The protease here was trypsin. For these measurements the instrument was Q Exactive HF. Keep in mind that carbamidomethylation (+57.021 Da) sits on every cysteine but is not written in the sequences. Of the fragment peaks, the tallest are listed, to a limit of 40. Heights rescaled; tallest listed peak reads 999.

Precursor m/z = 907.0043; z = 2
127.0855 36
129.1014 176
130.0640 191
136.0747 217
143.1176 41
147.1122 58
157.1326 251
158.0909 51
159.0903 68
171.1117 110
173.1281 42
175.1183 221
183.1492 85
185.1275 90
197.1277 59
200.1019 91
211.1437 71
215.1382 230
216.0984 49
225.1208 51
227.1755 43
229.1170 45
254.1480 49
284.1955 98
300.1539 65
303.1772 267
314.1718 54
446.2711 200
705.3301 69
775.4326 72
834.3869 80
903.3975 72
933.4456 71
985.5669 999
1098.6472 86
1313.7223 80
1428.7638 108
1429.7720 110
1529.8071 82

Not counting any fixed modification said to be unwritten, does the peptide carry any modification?
No, none to report.

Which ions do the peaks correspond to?
mz,ion
175.12,y1
446.27,y4
775.43,y7
985.57,y9
1098.65,y10
1313.72,y12
1428.76,y13
1529.81,y14
171.11,b2
284.20,b3
158.09,y1-NH3
143.12,a2
157.13,AL-CO internal
183.15,LP-CO internal
185.13,AL internal
197.13,LT-H2O internal
211.14,LP internal
215.14,LT internal
216.10,NT internal
227.18,LL internal
1429.77,y13 13C

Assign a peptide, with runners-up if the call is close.
GLLTDNTLPLLTDSALR
Confidence: very high

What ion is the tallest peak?
The m/z 985.5669 peak is y9, meaning the last 9 residues (PLLTDSALR), charge 1+.

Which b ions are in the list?
b2 and b3.

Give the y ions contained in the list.
y1, y4, y7, y9, y10, y12, y13 and y14.

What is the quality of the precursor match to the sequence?
Theoretical m/z = 907.0069, thus error = -2.9 ppm.